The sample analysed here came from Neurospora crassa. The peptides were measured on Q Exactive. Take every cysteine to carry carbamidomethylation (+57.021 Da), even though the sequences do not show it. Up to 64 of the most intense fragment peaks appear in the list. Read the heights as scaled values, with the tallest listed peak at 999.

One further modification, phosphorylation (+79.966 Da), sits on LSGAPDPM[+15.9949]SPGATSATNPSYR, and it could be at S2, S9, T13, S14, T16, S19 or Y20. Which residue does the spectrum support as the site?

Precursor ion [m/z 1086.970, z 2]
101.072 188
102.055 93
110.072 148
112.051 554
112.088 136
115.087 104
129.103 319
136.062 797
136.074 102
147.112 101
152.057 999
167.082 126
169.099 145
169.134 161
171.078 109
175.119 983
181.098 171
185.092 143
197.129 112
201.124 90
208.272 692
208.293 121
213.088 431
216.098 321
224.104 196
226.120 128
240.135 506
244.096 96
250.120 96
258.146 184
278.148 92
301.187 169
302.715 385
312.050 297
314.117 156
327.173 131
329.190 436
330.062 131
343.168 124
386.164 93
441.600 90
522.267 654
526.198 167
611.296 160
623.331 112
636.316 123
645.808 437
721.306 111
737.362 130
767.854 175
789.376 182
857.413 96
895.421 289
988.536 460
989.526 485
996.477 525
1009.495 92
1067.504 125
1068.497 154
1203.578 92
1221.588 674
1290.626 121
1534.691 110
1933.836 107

The modification is placed on S9, which gives LSGAPDPM[+15.9949]S[+79.9663]PGATSATNPSYR. What is seen for y_12++ at 611.296, y_9 at 996.477 and y_12 at 1221.588 fits S9 and does not fit T13. For y_8 at 895.421, y_9 at 996.477 and y_12 at 1221.588, S9 gives a match and placement on S14 gives none. b_2 at 201.124, b_3 at 258.146 and b_4 at 329.190: consistent with S9, not with S2.

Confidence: 99%
Annotation: y_1 175.119; y_4 522.267; y_5 636.316; y_6 737.362; y_8 895.421; y_9 996.477; y_10 1067.504; y_12 1221.588; y_12++ 611.296; b_2 201.124; b_3 258.146; b_4 329.190; y_12-H2O 1203.578; y_13-H3PO4 1290.626; y_13-H3PO4++ 645.808; y_15-H3PO4 1534.691; y_15-H3PO4++ 767.854; b_3-H2O 240.135; a_4 301.187; int. SGA 216.098; int. GAP 226.120; int. PGAT 327.173; imm(R-NH3) 112.088; imm(Y) 136.074; y_10 isotope 1068.497